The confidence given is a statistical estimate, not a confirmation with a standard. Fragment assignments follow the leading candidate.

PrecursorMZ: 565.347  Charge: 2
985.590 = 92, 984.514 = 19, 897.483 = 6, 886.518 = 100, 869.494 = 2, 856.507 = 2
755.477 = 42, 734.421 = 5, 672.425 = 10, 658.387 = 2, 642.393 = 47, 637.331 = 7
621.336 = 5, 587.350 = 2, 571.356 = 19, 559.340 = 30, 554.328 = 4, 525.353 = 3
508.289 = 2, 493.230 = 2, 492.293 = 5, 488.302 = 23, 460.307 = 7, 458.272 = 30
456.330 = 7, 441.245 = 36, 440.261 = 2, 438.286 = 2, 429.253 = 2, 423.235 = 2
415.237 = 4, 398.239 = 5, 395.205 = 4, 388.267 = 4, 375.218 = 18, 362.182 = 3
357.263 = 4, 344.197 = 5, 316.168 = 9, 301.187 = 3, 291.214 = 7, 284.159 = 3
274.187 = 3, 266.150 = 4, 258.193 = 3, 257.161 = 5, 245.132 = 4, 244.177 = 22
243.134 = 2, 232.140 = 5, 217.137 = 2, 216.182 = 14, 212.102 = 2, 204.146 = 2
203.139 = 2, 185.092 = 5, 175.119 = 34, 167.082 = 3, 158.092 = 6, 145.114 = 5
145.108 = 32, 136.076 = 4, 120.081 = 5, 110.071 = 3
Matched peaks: 175.119 is y1 | 274.187 is y2 | 458.272 is y4 | 571.356 is y5 | 642.393 is y6 | 755.477 is y7 | 886.518 is y8 | 244.177 is b1 | 375.218 is b2 | 488.302 is b3 | 559.340 is b4 | 672.425 is b5 | 856.507 is b7 | 158.092 is y1-NH3 | 257.161 is y2-NH3 | 440.261 is y4-H2O | 441.245 is y4-NH3 | 554.328 is y5-NH3 | 869.494 is y8-NH3 | 216.182 is a1 | 460.307 is a3 | 167.082 is internal PS-H2O | 185.092 is internal PS | 217.137 is internal ML-CO | 245.132 is internal ML | 266.150 is internal PSV-H2O | 284.159 is internal PSV | 316.168 is internal MLA | 429.253 is internal MLAL | 145.108 is intact tag
Peptide call: (+144.10)-VMLALPSVR
Estimated probability: 0.99
PTMs: an iTRAQ 4-plex tag on the N-terminus; Calculated mass: 1128.6811 Da; Backbone bonds with an ion: 7 of 8; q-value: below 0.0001

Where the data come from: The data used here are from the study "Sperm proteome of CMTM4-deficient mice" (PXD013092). Derived from Mus musculus. The sample: material: sperm; itraq mix: Cmtm4 knockout and wild type. Digestion of the proteins employed trypsin. The instrument used was Q Exactive.